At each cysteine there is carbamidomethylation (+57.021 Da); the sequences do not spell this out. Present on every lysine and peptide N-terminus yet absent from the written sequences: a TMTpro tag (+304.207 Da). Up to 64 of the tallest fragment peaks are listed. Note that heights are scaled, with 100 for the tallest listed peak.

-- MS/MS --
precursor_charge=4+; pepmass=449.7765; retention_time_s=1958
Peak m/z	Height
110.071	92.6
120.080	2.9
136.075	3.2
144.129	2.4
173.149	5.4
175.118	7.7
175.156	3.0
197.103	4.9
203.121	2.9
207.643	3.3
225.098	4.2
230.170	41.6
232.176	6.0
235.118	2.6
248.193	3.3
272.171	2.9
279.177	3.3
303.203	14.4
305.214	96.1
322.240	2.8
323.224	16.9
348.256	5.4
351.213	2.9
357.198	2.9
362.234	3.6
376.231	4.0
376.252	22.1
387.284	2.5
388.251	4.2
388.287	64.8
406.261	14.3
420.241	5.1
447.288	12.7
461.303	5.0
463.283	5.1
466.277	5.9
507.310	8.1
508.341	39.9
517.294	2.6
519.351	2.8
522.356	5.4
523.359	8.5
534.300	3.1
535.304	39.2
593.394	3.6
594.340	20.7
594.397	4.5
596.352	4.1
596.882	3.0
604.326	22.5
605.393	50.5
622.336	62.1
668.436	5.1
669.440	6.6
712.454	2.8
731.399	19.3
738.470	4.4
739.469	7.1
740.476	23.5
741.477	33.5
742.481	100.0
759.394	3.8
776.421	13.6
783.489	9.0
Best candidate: TESHKPGK - very strong
Elemental formula: C61[13C]21H137N15[15N]6O22
Explained intensity: 50%
Bond coverage: 6 of 7
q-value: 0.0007
Taxon: Mus musculus
Interpreted peaks: y2 +GK = 508.34; y3 +P = 605.39; y3++ = 303.20; y4++ +K = 519.35; b1 +T = 406.26; b2 +E = 535.30; b3 +S = 622.34; b4 +H = 759.39; b5++ +K = 596.35; b2-H2O = 517.29; b3-H2O = 604.33; a2 = 507.31; a3 = 594.34; a4 = 731.40; immonium H = 110.07; tag ion = 305.21

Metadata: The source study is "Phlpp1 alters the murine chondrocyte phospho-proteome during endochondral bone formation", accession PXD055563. The sample comes from Mus musculus. Experimental condition: material: chondrocytes; extract: total protein (unenriched); fraction: 12. Proteins were subjected to digestion with trypsin. These spectra were measured on Orbitrap Fusion Lumos.